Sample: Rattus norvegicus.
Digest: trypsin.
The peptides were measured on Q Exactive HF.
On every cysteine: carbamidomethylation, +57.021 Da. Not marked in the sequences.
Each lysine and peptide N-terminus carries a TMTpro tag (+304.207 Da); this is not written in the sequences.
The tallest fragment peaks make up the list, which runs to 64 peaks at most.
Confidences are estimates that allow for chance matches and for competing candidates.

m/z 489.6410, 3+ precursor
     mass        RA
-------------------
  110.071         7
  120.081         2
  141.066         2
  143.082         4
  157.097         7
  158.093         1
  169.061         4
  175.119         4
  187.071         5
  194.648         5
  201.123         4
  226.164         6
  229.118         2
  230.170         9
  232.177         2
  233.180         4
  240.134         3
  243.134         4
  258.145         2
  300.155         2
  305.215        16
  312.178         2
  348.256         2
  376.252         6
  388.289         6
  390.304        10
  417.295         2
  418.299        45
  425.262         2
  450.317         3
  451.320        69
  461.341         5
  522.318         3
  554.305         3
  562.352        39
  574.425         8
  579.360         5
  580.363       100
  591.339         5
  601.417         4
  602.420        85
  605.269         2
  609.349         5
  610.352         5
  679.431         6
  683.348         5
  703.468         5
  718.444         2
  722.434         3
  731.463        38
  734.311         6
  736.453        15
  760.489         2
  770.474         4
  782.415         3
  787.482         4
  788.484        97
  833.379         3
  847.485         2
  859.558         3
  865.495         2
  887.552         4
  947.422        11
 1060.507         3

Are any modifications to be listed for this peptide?
Negative.

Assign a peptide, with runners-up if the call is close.
1. LALEGVEK | 0.99

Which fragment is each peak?
580.363 (y2); 788.484 (b5); 602.420 (b3); 451.320 (y1); 418.299 (b1); 562.352 (y2-H2O); 731.463 (b4); 305.215 (intact tag); 736.453 (y4); 390.304 (a1); 574.425 (a3); 157.097 (int GV); 226.164 (y1++); 679.431 (y3); 461.341 (a2); 703.468 (a4); 187.071 (int EG); 243.134 (int LE); 169.061 (int EG-H2O); 201.123 (int VE-CO); 770.474 (b5-H2O); 887.552 (b6); 859.558 (a6); 865.495 (y5); 229.118 (int VE); 847.485 (y5-H2O); 300.155 (int LEG); 760.489 (a5); 718.444 (y4-H2O)

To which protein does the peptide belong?
Microtubule-associated protein RP/EB family member 2 (Mapre2, Q3B8Q0), residues 255 to 262; number of other genes with the same peptide: 1.

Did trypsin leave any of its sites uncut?
No, none.

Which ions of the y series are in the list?
y1, y2, y3, y4 and y5.